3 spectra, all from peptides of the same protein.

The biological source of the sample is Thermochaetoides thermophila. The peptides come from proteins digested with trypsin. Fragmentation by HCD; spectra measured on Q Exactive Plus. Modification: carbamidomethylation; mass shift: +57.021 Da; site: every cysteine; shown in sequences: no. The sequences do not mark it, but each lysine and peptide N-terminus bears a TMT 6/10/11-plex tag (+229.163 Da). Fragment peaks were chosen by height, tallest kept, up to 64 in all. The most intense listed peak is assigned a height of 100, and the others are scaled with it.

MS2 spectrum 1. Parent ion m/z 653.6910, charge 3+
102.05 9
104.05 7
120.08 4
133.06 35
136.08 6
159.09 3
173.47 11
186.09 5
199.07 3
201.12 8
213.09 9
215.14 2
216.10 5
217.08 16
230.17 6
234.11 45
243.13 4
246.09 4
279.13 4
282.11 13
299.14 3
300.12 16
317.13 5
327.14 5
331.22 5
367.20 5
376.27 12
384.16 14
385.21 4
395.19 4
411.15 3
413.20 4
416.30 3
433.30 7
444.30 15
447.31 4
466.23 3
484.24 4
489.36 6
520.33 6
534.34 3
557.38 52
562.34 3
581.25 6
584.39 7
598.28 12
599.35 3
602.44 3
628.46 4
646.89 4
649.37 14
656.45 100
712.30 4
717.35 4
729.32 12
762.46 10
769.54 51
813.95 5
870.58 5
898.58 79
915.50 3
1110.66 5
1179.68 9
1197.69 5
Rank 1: TILVIEPDSLANMVTN (confidence 99%)
Marked peaks: immonium E (102.05) | immonium M (104.05) | y1 (133.06) | AN internal (186.09) | SL internal (201.12) | PD internal (213.09) | IE-CO internal (215.14) | y2-H2O (216.10) | y2-NH3 (217.08) | whole tag (230.17) | y2 (234.11) | IE internal (243.13) | NM internal (246.09) | PDS-H2O internal (282.11) | PDS internal (300.12) | ANM internal (317.13) | b1 (331.22) | PDSL internal (413.20) | a2 (416.30) | b2 (444.30) | PDSLA internal (484.24) | b3 (557.38) | PDSLAN internal (598.28) | a4 (628.46) | b4 (656.45) | b5 (769.54) | a6 (870.58) | b6 (898.58) | b8 (1110.66) | b9-H2O (1179.68) | b9 (1197.69)

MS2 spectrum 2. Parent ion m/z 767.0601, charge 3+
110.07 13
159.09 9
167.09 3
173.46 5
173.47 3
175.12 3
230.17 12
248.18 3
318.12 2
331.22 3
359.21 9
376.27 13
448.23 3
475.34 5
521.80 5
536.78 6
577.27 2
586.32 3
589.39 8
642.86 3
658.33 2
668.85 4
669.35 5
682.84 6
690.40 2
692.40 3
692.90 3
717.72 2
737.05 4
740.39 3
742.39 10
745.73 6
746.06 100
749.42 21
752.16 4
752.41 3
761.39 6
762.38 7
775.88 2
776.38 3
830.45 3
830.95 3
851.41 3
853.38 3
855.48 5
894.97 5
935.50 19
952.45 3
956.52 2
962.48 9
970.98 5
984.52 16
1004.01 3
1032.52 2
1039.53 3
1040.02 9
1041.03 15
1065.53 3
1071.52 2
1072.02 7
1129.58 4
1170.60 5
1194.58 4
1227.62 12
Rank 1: Q[Deamidated]PTGQLEWGHWCNVK (confidence 99%)
Marked peaks: immonium H (110.07) | immonium W (159.09) | whole tag (230.17) | a1 (331.22) | b1 (359.21) | y1 (376.27) | y2 (475.34) | y6++ (536.78) | y3 (589.39) | y8++ (658.33) | b10++ (682.84) | b5 (742.39) | y4 (749.42) | prec-NH3+++ (761.39) | b11++ (775.88) | b11++ isotope (776.38) | b6 (855.48) | y5 (935.50) | a7 (956.52) | y14++ (970.98) | b7 (984.52) | y7 (1129.58) | b8 (1170.60) | b9 (1227.62)

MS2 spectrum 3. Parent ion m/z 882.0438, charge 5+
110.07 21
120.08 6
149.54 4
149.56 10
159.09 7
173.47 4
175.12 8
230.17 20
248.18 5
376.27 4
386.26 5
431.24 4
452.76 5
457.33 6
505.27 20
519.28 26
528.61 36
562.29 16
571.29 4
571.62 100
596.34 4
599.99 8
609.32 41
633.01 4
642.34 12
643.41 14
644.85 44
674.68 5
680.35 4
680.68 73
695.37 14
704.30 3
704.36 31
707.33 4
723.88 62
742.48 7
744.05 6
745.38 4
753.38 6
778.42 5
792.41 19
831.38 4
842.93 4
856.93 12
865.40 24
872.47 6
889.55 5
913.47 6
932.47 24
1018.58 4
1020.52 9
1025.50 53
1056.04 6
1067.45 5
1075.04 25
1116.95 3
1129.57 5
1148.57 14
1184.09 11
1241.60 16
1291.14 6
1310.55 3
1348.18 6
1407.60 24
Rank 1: GTGFGVRPTAN[Deamidated]TGHELVDAFVWVKPGGESDGTSDTSAAR (confidence 95%)
Marked peaks: immonium H (110.07) | immonium F (120.08) | immonium W (159.09) | y1 (175.12) | whole tag (230.17) | b7++ (452.76) | VK internal (457.33) | y5 (505.27) | b14+++ (528.61) | b15+++ (571.62) | b16+++ (609.32) | b17+++ (642.34) | WVK internal (643.41) | b11++ (644.85) | b18+++ (680.68) | b12++ (695.37) | y15++ (704.30) | b19+++ (704.36) | y7 (707.33) | b13++ (723.88) | VWVK internal (742.48) | b20+++ (753.38) | b14++ (792.41) | b15++ (856.93) | y9 (865.40) | b16++ (913.47) | y17++ (932.47) | b18++ (1020.52) | y18++ (1025.50) | b19++ (1056.04) | y11 (1067.45) | y19++ (1075.04) | b20++ (1129.57) | y20++ (1148.57) | y21++ (1184.09) | y22++ (1241.60) | y23++ (1291.14) | y14 (1310.55) | y15 (1407.60)

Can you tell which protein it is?
Glucanase (CTHT_0050750, G0SD43, Chaetomium thermophilum).

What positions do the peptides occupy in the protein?
TILVIEPDSLANMVTN (245-260), QPTGQLEWGHWCNVK (387-401), GTGFGVRPTANTGHELVDAFVWVKPGGESDGTSDTSAAR (402-440).

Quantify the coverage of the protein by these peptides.
They account for 70 of the protein's 476 residues (15%).